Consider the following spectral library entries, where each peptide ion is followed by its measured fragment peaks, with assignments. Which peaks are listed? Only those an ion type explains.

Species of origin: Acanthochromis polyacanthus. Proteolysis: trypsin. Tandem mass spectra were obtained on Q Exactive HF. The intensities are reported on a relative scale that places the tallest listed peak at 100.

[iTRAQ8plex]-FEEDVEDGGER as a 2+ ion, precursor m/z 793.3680
	1168.524;9 b7
	825.393;12 b4
	761.341;16 y7
	533.232;29 y5
	452.279;12 b1
	418.204;56 y4
	361.183;62 y3
	305.211;28 tag ion
	175.119;100 y1
	158.093;22 y1-17
	112.087;15 immonium R-17
Confidence: 90%

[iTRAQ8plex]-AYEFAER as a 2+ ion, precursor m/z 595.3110
	814.373;26 y6
	668.355;29 b3
	651.310;10 y5
	539.311;13 b2
	522.268;32 y4
	505.244;7 y4-17
	376.248;55 b1
	375.203;7 y3
	358.171;10 y3-17
	305.210;23 tag ion
	304.162;5 y2
	287.134;10 y2-17
	175.119;100 y1
	158.093;18 y1-17
	136.076;17 immonium Y
	112.087;11 immonium R-17
	102.056;9 immonium E
Confidence: 99%

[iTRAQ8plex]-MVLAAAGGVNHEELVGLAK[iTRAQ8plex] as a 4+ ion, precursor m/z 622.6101
	1188.672;7 b10
	1074.632;3 b9
	975.554;5 b8
	861.512;2 b6
	848.947;7 b14^2+
	790.478;19 b5
	727.890;6 b12^2+
	719.441;32 b4
	692.458;37 y4
	691.446;2 a4
	648.404;40 b3
	635.436;9 y3
	535.319;57 b2
	522.353;92 y2
	510.196;4 internal NHEE
	507.324;4 a2
	451.316;100 y1
	436.251;48 b1
	408.256;2 a1
	305.210;12 tag ion
	267.108;5 internal HE
	252.109;5 internal NH
	185.128;7 internal LA
	171.112;17 internal GL
	157.134;8 internal LA-28
	157.097;5 internal GV
	143.118;35 internal GL-28
	143.081;4 internal AA
	129.102;5 internal GV-28
	110.072;22 immonium H
Confidence: 99%

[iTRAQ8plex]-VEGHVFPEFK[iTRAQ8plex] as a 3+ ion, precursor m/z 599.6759
	824.483;8 y4
	727.405;9 b4
	699.402;4 a4
	590.344;15 b3
	533.321;4 b2
	451.316;34 y1
	404.278;8 b1
	364.204;8 b4^2+
	305.210;22 tag ion
	110.072;100 immonium H
	102.056;5 immonium E
Confidence: 98%